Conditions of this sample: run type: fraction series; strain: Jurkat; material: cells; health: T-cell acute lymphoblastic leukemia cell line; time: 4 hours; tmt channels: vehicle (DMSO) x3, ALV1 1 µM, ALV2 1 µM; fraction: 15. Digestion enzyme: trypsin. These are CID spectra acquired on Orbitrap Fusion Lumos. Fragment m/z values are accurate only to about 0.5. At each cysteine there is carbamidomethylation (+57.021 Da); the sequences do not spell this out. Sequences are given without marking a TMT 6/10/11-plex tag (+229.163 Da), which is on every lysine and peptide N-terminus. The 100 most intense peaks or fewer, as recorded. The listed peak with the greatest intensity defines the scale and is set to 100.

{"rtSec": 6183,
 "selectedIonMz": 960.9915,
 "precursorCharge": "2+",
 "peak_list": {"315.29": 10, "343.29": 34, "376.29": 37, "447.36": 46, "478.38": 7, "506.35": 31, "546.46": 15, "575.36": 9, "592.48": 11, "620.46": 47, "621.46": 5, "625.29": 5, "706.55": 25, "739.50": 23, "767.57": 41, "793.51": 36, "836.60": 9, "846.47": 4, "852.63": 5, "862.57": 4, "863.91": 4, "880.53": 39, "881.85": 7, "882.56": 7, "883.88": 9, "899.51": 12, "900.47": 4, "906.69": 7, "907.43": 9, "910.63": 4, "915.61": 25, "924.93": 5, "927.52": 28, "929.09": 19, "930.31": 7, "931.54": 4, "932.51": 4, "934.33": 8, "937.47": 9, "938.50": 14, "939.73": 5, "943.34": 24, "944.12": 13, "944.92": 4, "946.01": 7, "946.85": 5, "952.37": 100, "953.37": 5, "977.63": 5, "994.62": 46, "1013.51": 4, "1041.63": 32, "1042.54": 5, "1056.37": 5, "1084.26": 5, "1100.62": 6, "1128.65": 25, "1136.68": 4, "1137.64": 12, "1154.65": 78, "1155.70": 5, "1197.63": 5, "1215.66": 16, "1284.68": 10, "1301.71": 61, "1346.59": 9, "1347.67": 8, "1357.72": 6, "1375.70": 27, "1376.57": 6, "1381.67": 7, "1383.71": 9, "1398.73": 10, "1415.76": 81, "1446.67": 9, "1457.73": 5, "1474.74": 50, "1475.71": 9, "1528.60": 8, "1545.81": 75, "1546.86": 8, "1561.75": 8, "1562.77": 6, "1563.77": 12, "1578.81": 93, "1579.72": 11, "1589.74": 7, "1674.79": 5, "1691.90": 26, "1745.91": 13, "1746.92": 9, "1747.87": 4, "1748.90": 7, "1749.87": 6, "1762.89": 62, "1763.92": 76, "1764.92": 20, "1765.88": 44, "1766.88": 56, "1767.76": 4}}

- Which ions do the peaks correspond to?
  376.29: y1
447.36: y2
546.46: y3
706.55: y4
793.51: y5
880.53: y6
994.62: y7
1154.65: y8
1301.71: y9
1415.76: y10
1578.81: y11
343.29: b1
506.35: b2
620.46: b3
767.57: b4
927.52: b5
1041.63: b6
1128.65: b7
1215.66: b8
1375.70: b9
1474.74: b10
1545.81: b11
862.57: y6-18
977.63: y7-17
1136.68: y8-18
1137.64: y8-17
1284.68: y9-17
1398.73: y10-17
1561.75: y11-17
910.63: b5-17
1197.63: b8-18
1357.72: b9-18
1457.73: b10-17
315.29: a1
478.38: a2
592.48: a3
739.50: a4
899.51: a5
1013.51: a6
1100.62: a7
952.37: prec-18^2+
621.46: b3 13C
1042.54: b6 13C
1155.70: y8 13C
1376.57: b9 13C
1475.71: b10 13C
1546.86: b11 13C
1562.77: y11-17 13C
1579.72: y11 13C

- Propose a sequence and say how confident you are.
  1) LYNFCNSSCVAK | near certain, 99%

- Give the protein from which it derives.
  Zinc finger MYM-type protein 2 (ZMYM2, Q9UBW7), residues 604 to 615.

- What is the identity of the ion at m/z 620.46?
  Peak m/z 620.46 -> b3: the first 3 residues (LYN), charge 1+.

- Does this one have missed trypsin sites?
  There are none.